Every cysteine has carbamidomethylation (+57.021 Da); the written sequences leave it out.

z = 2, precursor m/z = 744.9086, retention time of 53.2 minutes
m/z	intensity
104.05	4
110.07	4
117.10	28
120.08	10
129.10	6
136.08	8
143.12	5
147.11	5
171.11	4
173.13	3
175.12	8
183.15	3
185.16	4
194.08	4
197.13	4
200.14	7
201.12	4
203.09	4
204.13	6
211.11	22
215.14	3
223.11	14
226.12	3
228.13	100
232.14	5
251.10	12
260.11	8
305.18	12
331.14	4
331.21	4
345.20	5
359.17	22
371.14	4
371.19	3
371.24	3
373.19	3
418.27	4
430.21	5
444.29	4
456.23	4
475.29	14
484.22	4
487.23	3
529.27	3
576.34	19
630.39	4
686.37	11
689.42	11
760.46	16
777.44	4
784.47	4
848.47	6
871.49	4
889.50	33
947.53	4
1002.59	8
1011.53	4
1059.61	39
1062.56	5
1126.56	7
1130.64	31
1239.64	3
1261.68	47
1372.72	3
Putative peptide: VQMAGIEALTGLTGK
P(correct): 99%
Mods: none
Backbone bonds with an ion: 13 of 14
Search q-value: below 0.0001
From protein: Phasin (PHA-granule associated protein) (phaP4, Q0JZM1)
Protein positions: 12-26
Order not shown by the fragments: V1-Q2
Assigned peaks:
M immonium: 104.05
y1-H2O+: 129.10
internal GI-CO: 143.12
y1+: 147.11
internal GI: 171.11
internal LT-H2O: 197.13
a2+: 200.14
internal MA: 203.09
y2+: 204.13
b2-NH3+: 211.11
internal LT: 215.14
b2+: 228.13
internal QM: 260.11
y3+: 305.18
internal QMA: 331.14
b3+: 359.17
internal AGIE: 371.19
internal MAGI: 373.19
y4+: 418.27
b4+: 430.21
y5+: 475.29
b5+: 487.23
y6+: 576.34
y14-H2O++: 686.37
y7+: 689.42
y8+: 760.46
y9-H2O+: 871.49
y9+: 889.50
y11+: 1059.61
y12+: 1130.64
y13+: 1261.68
y14-NH3+: 1372.72

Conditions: Species: Cupriavidus necator H16. Digestion: trypsin. Instrument = Q Exactive HF; fragmentation = HCD.